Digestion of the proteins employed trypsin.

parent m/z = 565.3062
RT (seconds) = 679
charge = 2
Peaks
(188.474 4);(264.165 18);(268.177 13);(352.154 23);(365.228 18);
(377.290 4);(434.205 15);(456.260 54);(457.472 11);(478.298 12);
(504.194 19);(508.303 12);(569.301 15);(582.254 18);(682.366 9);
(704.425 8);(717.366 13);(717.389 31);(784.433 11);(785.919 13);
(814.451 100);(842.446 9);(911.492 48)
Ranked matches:
1) AFPPGLLGDSR (90%)
Modifications: none
Molecular formula: C51H80N14O15
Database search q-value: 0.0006
Marked peaks:
434.205 y4
717.389 y7
814.451 y8
911.492 y9